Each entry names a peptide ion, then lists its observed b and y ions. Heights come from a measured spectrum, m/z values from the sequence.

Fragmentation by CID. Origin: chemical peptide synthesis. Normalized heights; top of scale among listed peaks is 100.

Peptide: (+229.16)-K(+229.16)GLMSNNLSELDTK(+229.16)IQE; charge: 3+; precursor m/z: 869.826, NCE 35
379.270 7 b3^2+
389.203 3 y3
444.791 9 b4^2+
488.307 7 b5^2+
545.328 26 b6^2+
587.428 7 b1
602.350 71 b7^2+
602.835 69 y8^2+
646.351 2 y9^2+
658.892 59 b8^2+
702.408 36 b9^2+
702.893 22 y10^2+
746.461 17 y4
757.534 24 b3
759.914 9 y11^2+
766.929 100 b10^2+
823.471 64 b11^2+
847.509 48 y5
880.984 81 b12^2+
888.574 7 b4
931.508 16 b13^2+
962.536 53 y6
975.606 3 b5
1075.620 34 y7
1089.649 10 b6
1110.137 47 b14^2+
1166.679 38 b15^2+
1203.692 9 b7
1204.662 22 y8
1230.709 2 b16^2+
1291.694 40 y9
1316.776 7 b8
1403.808 2 b9
1404.778 7 y10
1518.821 2 y11
1532.851 3 b10
1760.962 2 b12

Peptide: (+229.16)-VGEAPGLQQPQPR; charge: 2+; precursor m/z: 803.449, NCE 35
272.172 7 y2
329.239 22 b1
377.204 5 y6^2+
386.260 13 b2
400.230 2 y3
433.746 1 y7^2+
497.283 17 y4
510.783 6 y9^2+
515.303 95 b3
586.340 56 b4
610.823 1 y11^2+
625.342 1 y5
683.393 5 b5
740.414 9 b6
753.400 56 y6
853.498 17 b7
866.484 1 y7
923.506 10 y8
981.557 17 b8
1020.559 100 y9
1091.596 74 y10
1109.615 32 b9
1220.638 6 y11
1277.660 44 y12
1334.727 13 b11
1431.779 5 b12

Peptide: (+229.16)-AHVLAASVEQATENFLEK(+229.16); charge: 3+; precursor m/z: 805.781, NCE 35
325.713 1 b4^2+
361.232 2 b5^2+
376.276 25 y1
396.750 3 b6^2+
440.260 3 y5^2+
489.800 3 b8^2+
505.318 33 y2
537.335 1 b3
554.322 16 b9^2+
555.306 3 y7^2+
590.824 3 y8^2+
618.402 100 y3
650.419 2 b4
653.869 25 b11^2+
654.854 31 y9^2+
704.393 20 b12^2+
719.375 3 y10^2+
721.456 2 b5
765.471 10 y4
768.909 44 y11^2+
792.493 12 b6
812.425 15 y12^2+
825.936 18 b14^2+
879.514 24 y5
883.462 2 y14^2+
899.470 32 b15^2+
956.012 31 b16^2+
978.593 1 b8
1008.556 8 y6
1020.534 64 b17^2+
1107.636 6 b9
1109.604 14 y7
1180.641 9 y8
1235.695 6 b10
1306.732 2 b11
1308.700 2 y9
1437.742 1 y10

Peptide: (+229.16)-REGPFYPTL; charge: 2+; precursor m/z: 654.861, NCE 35
233.150 8 y2
330.202 40 y3
335.198 2 b4^2+
386.271 13 b1
408.732 25 b5^2+
490.264 78 b6^2+
493.266 13 y4
515.314 12 b2
538.790 38 b7^2+
572.335 8 b3
589.314 48 b8^2+
669.388 2 b4
737.387 3 y6
794.408 7 y7
816.457 32 b5
979.520 100 b6

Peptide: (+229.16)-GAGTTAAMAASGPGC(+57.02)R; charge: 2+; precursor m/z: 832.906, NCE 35
287.192 14 b1
335.150 5 y2
358.229 22 b2
415.250 19 b3
489.224 20 y4
516.298 27 b4
546.245 29 y5
617.346 38 b5
633.277 36 y6
688.383 57 b6
689.814 14 y15^2+
704.314 43 y7
759.420 100 b7
775.352 51 y8
890.460 74 b8
906.392 54 y9
961.497 91 b9
977.429 68 y10
1032.535 74 b10
1048.466 54 y11
1119.567 40 b11
1149.514 49 y12
1176.588 24 b12
1250.562 18 y13
1307.583 44 y14
1330.662 5 b14
1378.620 17 y15
1490.693 17 b15

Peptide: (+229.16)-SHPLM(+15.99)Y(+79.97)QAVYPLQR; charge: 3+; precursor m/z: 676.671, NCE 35
303.178 2 y2
317.202 1 b1
332.703 2 b4^2+
388.227 1 y6^2+
406.220 7 b5^2+
416.262 2 y3
423.745 10 y7^2+
454.261 19 b2
513.314 38 y4
527.735 6 b6^2+
591.764 32 b7^2+
609.289 2 y9^2+
627.283 100 b8^2+
664.398 16 b4
758.349 11 b10^2+
775.446 22 y6
787.875 17 y12^2+
811.433 3 b5
846.483 16 y7
863.417 1 b12^2+
927.447 6 b13^2+
974.542 3 y8
1182.522 3 b7
1217.571 2 y9

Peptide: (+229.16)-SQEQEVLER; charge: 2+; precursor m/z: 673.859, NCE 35
258.661 2 y4^2+
304.162 5 y2
317.202 13 b1
387.211 1 y6^2+
417.246 12 y3
445.261 19 b2
451.733 2 y7^2+
515.762 1 y8^2+
516.314 65 y4
574.303 50 b3
645.357 11 y5
702.362 17 b4
773.415 39 y6
831.405 100 b5
902.458 21 y7
930.473 70 b6
1030.516 17 y8
1043.557 41 b7
1172.600 77 b8

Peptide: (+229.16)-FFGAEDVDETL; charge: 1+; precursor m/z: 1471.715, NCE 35
524.307 9 b2
581.328 10 b3
652.366 4 b4
781.408 22 b5
896.435 79 b6
995.504 22 b7
1110.531 100 b8
1239.573 42 b9
1340.621 30 b10

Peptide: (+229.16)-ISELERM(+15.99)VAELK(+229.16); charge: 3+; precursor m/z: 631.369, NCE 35
376.276 1 y1
479.282 1 b6^2+
489.360 1 y2
546.326 1 y7^2+
610.847 100 y8^2+
702.374 2 b10^2+
801.456 1 b5